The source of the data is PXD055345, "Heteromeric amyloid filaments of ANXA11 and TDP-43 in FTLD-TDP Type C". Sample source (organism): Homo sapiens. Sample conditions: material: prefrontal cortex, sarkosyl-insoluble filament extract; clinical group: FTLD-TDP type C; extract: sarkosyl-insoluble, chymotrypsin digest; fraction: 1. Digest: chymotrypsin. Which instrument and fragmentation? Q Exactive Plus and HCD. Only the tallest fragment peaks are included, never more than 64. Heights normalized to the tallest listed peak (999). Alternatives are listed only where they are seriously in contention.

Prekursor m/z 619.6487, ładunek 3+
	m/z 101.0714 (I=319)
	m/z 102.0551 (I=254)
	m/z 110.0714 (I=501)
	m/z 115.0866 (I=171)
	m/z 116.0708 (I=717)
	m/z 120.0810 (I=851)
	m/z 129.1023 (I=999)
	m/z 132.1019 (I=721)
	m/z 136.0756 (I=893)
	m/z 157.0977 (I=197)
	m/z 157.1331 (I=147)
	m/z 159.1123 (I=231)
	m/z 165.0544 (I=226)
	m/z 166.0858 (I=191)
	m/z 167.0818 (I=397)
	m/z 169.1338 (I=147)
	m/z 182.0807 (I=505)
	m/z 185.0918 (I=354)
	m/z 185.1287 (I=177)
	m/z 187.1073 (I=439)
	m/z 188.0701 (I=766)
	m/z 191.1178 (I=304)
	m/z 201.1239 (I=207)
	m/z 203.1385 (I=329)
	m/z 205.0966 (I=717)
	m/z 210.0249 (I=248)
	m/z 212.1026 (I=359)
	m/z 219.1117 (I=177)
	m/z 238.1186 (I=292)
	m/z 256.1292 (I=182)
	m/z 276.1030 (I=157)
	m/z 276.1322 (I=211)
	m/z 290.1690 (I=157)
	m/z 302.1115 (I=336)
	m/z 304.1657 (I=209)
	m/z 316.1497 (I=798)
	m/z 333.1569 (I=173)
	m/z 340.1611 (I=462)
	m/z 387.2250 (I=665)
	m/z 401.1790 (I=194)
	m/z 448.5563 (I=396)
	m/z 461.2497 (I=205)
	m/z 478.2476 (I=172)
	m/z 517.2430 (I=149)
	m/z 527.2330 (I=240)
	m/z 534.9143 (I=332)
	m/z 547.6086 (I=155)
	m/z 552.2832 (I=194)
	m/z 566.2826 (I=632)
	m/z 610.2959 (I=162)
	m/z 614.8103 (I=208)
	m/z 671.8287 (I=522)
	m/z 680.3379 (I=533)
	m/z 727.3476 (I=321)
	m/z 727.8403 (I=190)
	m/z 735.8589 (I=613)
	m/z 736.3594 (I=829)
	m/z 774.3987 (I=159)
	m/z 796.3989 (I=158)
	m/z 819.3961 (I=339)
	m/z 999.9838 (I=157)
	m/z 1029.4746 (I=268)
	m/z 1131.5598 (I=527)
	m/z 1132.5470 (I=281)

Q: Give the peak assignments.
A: {"132.10": "y(1) +L", "203.14": "y(2) +A", "290.17": "y(3) +S", "387.23": "y(4) +P", "219.11": "b(2) +AF", "333.16": "b(3) +N", "461.25": "b(4) +K", "1131.56": "b(10)", "566.28": "b(10)^2", "614.81": "b(11)^2 +P", "671.83": "b(12)^2 +N", "735.86": "b(13)^2 +Q", "185.13": "y(2)-18", "727.35": "b(13)-17^2", "819.40": "b(15)-17^2", "191.12": "a(2)", "238.12": "int PSA-18", "256.13": "int PSA", "340.16": "int PNQ", "101.07": "imm. Q", "102.06": "imm. E", "110.07": "imm. H", "120.08": "imm. F", "736.36": "b(13)^2+i"}

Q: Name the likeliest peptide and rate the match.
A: AFNKTVEHGFPNQPSAL (secure)

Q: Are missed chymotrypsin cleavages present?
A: 1 missed: after F2.